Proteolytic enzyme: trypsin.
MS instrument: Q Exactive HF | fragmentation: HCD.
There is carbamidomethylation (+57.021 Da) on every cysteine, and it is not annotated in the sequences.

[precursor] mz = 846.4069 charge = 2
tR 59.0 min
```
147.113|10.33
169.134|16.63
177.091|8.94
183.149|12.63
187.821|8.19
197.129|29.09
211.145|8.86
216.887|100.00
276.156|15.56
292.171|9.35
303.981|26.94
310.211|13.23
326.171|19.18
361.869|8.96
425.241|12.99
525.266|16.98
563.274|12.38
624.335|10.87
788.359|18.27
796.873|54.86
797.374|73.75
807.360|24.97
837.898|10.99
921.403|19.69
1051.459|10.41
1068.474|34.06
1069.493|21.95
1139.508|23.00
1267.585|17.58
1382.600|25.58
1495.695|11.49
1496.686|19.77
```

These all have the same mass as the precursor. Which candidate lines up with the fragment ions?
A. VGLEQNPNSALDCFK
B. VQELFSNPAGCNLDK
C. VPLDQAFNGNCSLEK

Pick C, VPLDQAFNGNCSLEK. The number of matched b and y ions is 2 for A, 2 for B and 14 for C.

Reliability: secure
Peak identities: 147.11: y1 | 169.13: a2 | 183.15: PL-CO internal | 197.13: b2 | 211.15: PL internal | 276.16: y2 | 310.21: b3 | 326.17: PLD internal | 425.24: b4 | 525.27: PLDQA internal | 624.34: b6 | 788.36: y14-NH3(2+) | 796.87: y14(2+) | 797.37: y14(2+) iso1 | 807.36: y7 | 837.90: precursor-NH3(2+) | 921.40: y8 | 1051.46: y9-NH3 | 1068.47: y9 | 1139.51: y10 | 1267.59: y11 | 1382.60: y12 | 1495.70: y13